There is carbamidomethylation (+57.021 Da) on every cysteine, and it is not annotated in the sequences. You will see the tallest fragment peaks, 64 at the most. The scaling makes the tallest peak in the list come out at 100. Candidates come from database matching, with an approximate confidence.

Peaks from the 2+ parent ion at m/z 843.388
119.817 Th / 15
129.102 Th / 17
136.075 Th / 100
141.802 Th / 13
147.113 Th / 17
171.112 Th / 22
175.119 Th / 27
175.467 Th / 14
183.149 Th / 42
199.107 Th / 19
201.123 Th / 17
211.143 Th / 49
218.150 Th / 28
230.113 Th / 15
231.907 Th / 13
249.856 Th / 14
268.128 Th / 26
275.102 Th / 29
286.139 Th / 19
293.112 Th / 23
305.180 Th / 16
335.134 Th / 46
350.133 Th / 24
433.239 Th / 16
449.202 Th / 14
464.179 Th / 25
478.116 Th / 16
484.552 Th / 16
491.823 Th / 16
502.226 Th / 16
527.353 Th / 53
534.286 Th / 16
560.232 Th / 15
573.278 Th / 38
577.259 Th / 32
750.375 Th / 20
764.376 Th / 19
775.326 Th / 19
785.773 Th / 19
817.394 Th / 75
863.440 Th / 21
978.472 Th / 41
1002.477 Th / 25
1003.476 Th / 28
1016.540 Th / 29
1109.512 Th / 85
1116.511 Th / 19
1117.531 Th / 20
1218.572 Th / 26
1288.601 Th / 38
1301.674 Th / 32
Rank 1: [+42.0106]-SYGNIMDVETTGASAK (secure)
Chemical formula: C70H112N18O28S
Source protein: Lysozyme g (LOC115585860, A0A671VR88)
Peak labels: 129.102 (y1-H2O+), 136.075 (Imm-Y), 147.113 (y1+), 201.123 (y2-NH3+), 218.150 (y2+), 230.113 (int. TGA), 275.102 (b2-H2O+), 293.112 (b2+), 305.180 (y3+), 335.134 (int. YGN), 350.133 (b3+), 433.239 (y5+), 464.179 (b4+), 534.286 (y6+), 560.232 (b5-NH3+), 577.259 (b5+), 764.376 (y8+), 863.440 (y9+), 978.472 (y10+), 1109.512 (y11+)
Another precursor seems to contribute: SVPIATNGQPFPWDR, charge 2, m/z 842.93; its peaks: 175.119 (y1+), 573.278 (y4+), 817.394 (y6+), 1002.477 (y8+), 1116.511 (y9+), 1288.601 (y11+)

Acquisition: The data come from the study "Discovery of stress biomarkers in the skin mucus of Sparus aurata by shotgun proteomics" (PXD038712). Taxonomy: Sparus aurata. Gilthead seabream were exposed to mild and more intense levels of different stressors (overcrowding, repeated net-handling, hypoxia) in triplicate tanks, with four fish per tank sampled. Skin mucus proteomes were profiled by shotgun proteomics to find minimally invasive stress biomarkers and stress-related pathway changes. enzyme=trypsin. Instrument used: Q Exactive.